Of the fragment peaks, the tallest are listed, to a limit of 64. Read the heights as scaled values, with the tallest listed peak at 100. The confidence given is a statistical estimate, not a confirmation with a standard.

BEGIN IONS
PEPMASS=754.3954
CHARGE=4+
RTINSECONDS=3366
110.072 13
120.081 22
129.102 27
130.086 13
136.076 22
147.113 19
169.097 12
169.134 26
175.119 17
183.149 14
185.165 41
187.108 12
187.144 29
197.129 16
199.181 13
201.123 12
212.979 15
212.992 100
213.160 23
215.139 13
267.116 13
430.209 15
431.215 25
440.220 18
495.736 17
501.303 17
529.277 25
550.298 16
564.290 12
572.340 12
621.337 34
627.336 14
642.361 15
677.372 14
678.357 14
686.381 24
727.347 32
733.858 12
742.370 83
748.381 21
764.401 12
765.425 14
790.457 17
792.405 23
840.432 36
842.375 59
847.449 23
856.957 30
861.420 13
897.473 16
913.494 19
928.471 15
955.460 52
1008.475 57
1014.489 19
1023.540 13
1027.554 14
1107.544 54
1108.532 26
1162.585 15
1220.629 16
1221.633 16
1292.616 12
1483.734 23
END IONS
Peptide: VISDKDLELLLDRSDLIDQM(ox)NASGPIK - 0.90
Mods: oxidation on M20
Molecular formula: C129H220N34O46S
Calculated mass: 3013.5642 Da
Error: -3.9 ppm
Matched intensity: 17%
Backbone bonds with an ion: 8 of 26
From protein: Lymphoid-specific helicase (HELLS, Q9NRZ9)
Organism: Homo sapiens
Measured neutral mass: 3013.552 Da
Peak assignments: 147.113 is y1 +K, 501.303 is y5, 572.340 is y6 +A, 686.381 is y7 +N, 213.160 is b2 +VI, 856.957 is b15 2+, 913.494 is b16 2+ +L, 1027.554 is b18 2+ +ID, 129.102 is y1-H2O, 130.086 is y1-NH3, 897.473 is y9-CH4SO, 185.165 is a2

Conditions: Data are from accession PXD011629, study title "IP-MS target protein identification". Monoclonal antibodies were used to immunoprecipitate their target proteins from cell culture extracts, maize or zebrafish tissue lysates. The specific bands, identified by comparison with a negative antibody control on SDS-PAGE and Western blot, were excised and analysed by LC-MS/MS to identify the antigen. Conditions of this sample: material: SDS-PAGE gel band of immunoprecipitate; treatment: immunoprecipitation with monoclonal antibody; extract: antibody pull-down, in-gel digest. The proteins underwent trypsin digestion. Fragment ions were generated by HCD.